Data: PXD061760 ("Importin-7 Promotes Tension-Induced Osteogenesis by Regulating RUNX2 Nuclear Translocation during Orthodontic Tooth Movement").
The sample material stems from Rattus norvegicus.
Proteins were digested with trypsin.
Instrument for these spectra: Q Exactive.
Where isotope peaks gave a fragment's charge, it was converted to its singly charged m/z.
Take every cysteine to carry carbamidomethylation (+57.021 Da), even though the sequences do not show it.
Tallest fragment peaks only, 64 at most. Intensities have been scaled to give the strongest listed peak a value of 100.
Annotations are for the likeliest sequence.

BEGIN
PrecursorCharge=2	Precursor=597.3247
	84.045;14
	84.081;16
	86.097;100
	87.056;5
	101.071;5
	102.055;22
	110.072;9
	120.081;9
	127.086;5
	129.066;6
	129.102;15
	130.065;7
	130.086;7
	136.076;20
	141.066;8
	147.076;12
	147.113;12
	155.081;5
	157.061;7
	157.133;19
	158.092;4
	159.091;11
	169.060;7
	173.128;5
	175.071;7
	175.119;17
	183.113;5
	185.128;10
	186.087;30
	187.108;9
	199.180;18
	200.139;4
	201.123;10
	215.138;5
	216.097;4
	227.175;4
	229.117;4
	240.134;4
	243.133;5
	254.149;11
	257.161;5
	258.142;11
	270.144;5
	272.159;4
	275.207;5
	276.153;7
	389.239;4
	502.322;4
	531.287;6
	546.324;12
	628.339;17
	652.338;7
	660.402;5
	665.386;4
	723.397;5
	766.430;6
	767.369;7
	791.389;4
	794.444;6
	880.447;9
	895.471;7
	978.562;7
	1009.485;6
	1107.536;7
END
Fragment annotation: y1 +K 147.113, y2 +E 276.153, y3 +L 389.239, y4 +L 502.322, y5 +Y 665.386, y6 +T 766.430, y7 +E 895.471, b2 +AN 186.087, y1-H2O 129.102, y1-NH3 130.086, y2-H2O 258.142, b2-NH3 169.060, a2 158.092, immonium E-H2O 84.045, immonium K-NH3 84.081, immonium L/I 86.097, immonium N 87.056, immonium E 102.055, immonium Y 136.076
Leading candidate: ANIETYLLEK, firm
Mods: none | Precursor error: +0.7 ppm | Share of listed intensity explained: 46% | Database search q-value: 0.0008 | Neutral mass: 1192.635 Da | Termini: one end was not made by the enzyme